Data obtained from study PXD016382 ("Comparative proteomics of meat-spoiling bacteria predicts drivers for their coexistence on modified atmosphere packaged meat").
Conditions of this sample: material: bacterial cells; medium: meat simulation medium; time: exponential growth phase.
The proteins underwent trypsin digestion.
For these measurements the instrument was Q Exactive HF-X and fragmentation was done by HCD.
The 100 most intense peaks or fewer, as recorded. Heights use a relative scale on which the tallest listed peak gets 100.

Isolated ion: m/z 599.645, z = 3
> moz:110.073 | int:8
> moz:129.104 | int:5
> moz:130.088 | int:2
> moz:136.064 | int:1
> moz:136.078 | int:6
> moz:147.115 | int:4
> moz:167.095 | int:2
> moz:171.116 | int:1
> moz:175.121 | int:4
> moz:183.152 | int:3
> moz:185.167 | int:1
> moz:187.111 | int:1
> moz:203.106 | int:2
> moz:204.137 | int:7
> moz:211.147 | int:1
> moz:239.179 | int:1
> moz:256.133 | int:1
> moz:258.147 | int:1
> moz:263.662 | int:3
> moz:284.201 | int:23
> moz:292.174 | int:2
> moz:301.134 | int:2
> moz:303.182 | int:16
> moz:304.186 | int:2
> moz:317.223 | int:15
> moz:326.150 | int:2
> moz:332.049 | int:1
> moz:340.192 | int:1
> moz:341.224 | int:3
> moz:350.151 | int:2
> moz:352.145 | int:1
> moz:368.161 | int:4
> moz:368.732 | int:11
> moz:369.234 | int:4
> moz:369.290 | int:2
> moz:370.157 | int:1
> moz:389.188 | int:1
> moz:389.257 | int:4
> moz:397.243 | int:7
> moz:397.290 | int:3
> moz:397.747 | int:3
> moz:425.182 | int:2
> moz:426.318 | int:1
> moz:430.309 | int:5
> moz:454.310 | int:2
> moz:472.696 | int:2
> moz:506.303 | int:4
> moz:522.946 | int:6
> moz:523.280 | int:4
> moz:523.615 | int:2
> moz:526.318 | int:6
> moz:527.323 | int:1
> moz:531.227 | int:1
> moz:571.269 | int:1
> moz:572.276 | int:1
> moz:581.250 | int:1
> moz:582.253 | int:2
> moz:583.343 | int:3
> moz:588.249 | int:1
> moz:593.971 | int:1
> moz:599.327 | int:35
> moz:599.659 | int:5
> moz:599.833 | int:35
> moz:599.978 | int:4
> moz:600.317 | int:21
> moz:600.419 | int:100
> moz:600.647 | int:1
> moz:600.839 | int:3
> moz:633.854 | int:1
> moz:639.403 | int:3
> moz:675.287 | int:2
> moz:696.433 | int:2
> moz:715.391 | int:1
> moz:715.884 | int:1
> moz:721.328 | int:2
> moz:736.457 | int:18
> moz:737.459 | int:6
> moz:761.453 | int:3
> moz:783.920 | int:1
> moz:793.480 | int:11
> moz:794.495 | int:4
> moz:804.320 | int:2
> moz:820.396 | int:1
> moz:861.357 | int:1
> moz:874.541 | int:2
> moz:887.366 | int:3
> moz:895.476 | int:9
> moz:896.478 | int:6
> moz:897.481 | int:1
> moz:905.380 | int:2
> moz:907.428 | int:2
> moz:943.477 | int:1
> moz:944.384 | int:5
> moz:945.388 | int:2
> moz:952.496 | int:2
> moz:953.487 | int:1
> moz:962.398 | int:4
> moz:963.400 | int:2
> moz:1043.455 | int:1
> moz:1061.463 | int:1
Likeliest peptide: TEHYSE[Carbamidomethyl]GTVPLHTLR
How sure: likely, 65%
Next best: another sequence or form - unlikely, 35%
Neutral mass: 1795.913 Da
Assignments:
110.07 → imm H
136.08 → imm Y
175.12 → y1+
203.11 → a2+
258.15 → int. GTV
263.66 → y4++
350.15 → b3-H2O+
368.16 → b3+
368.73 → y6++
369.23 → y6++ isotope
389.26 → y3+
472.70 → b8-H2O++
522.95 → y13+++
523.28 → y13+++ isotope
523.62 → y13+++ 2nd isotope
526.32 → y4+
527.32 → y4+ isotope
531.23 → b4+
593.97 → precursor-NH3+++
633.85 → y11++
639.40 → y5+
715.39 → y12++
736.46 → y6+
737.46 → y6+ isotope
783.92 → y13++
804.32 → b6+
861.36 → b7+
944.38 → b8-H2O+
945.39 → b8-H2O+ isotope
962.40 → b8+
963.40 → b8+ isotope
1043.46 → b9-H2O+
1061.46 → b9+